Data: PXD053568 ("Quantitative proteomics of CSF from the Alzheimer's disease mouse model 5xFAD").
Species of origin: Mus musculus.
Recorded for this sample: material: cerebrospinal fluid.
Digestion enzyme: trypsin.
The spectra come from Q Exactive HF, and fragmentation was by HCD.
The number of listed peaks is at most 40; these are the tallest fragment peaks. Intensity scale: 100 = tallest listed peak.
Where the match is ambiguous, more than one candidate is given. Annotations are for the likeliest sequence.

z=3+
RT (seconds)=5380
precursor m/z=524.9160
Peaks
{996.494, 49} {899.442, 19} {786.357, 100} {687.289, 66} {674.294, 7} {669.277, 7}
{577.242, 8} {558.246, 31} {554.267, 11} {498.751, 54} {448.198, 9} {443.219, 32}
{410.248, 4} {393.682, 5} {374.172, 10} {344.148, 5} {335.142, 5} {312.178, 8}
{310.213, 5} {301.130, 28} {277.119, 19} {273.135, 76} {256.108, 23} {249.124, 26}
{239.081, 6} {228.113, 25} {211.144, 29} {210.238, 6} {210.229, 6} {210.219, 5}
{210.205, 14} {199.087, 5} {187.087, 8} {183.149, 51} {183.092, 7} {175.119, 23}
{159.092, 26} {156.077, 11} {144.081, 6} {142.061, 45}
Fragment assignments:
| m/z | ion |
|---|---|
| 175.12 | y1 +R |
| 312.18 | y2 +H |
| 443.22 | y3 +M |
| 558.25 | y4 +D |
| 687.29 | y5 +E |
| 344.15 | y5²⁺ |
| 786.36 | y6 +V |
| 393.68 | y6²⁺ |
| 899.44 | y7 +I |
| 996.49 | y8 +P |
| 498.75 | y8²⁺ |
| 301.13 | b2 +(cam)-GW |
| 448.20 | b3 +F |
| 577.24 | b4 +E |
| 674.29 | b5 +P |
| 669.28 | y5-H2O |
| 335.14 | y5-H2O²⁺ |
| 554.27 | y9-H2O²⁺ |
| 273.14 | a2 |
| 183.15 | int PI-CO |
| 211.14 | int PI |
| 249.12 | int FE-CO |
| 277.12 | int FE |
| 310.21 | int PIV |
| 374.17 | int FEP |
| 159.09 | W immonium |
Candidates, best first:
1. (cam)-GWFEPIVEDMHR	0.75
Measured neutral mass: 1571.726 Da